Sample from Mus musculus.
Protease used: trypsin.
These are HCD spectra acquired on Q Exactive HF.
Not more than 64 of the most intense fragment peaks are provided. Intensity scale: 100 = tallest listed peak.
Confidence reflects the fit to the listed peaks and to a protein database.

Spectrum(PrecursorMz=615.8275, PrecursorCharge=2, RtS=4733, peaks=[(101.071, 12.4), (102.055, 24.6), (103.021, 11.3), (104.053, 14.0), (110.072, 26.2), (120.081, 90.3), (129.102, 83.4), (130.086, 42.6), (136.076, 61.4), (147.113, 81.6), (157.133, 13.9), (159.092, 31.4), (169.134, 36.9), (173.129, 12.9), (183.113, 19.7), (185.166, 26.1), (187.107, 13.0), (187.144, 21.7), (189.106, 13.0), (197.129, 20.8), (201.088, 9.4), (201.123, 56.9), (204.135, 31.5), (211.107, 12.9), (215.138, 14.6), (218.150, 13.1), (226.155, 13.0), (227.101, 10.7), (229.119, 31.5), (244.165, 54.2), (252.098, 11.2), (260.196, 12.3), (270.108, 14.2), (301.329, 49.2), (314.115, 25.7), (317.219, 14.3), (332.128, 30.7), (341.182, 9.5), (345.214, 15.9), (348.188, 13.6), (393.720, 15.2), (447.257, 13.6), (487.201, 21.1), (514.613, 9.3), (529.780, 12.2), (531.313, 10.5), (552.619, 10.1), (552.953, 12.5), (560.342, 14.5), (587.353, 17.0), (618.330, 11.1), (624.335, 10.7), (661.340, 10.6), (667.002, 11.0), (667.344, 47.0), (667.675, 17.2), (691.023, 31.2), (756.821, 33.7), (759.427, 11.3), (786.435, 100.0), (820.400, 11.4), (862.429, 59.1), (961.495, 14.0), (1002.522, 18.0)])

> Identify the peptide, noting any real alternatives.
EVCIPEIVGGSK (prob. 90%)

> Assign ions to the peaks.
a(1)	102.055
y(1)-H2O	129.102
y(1)-NH3	130.086
y(1)	147.113
a(2)	201.123
b(2)-H2O	211.107
b(2)	229.119
b(3)-H2O	314.115
b(3)	332.128
y(4)	348.188
y(8)++	393.720
y(5)	447.257
y(6)	560.342
y(8)	786.435
y(10)	1002.522